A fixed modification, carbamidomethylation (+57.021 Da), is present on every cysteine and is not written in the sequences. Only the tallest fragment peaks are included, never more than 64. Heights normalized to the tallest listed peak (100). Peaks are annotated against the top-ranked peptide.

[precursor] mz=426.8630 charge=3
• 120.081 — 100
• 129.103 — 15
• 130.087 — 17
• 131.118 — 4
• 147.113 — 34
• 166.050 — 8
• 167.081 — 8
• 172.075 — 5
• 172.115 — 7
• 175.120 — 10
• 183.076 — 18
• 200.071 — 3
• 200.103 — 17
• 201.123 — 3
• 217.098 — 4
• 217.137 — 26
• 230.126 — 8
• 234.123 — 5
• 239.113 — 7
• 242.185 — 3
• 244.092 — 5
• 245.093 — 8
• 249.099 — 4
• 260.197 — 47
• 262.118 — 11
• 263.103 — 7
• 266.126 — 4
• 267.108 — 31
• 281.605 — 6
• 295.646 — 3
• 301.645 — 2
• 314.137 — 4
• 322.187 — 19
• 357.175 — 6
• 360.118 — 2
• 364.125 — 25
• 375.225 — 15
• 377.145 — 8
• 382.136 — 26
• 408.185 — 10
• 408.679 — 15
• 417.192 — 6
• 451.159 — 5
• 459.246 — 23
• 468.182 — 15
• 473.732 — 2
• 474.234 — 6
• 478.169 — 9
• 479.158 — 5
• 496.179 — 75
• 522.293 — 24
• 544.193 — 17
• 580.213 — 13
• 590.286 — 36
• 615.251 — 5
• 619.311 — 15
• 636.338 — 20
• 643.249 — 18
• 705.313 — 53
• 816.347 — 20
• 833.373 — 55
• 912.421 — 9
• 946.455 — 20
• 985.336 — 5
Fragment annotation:
| m/z | ion |
|---|---|
| 120.081 | imm. F |
| 129.103 | y1-H2O |
| 130.087 | y1-NH3 |
| 147.113 | y1 |
| 234.123 | int. NF-CO |
| 239.113 | a2 |
| 242.185 | y2-H2O |
| 249.099 | b2-H2O |
| 260.197 | y2 |
| 262.118 | int. NF |
| 263.103 | int. FD |
| 267.108 | b2 |
| 364.125 | b3-H2O |
| 375.225 | y3 |
| 377.145 | int. DNF |
| 382.136 | b3 |
| 468.182 | a4 |
| 478.169 | b4-H2O |
| 479.158 | b4-NH3 |
| 496.179 | b4 |
| 522.293 | y4 |
| 615.251 | a5 |
| 619.311 | y5-NH3 |
| 636.338 | y5 |
| 643.249 | b5 |
Candidates:
  HEDNFNFDIK | 99%
Formula: C57H79N15O19
Explained intensity: 53%
Backbone bonds with an ion: 8 of 9
Protein match: Fumarylacetoacetase (LOC113499314, A0A7E5W5P6)
Position in protein: 291-300
Neutral mass: 1277.567 Da

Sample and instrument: Organisms in this study: Spodoptera frugiperda and Trichoplusia ni. The proteins underwent trypsin digestion. The peak lists were processed by MaxQuant, which moves fragments of known charge to their 1+ m/z.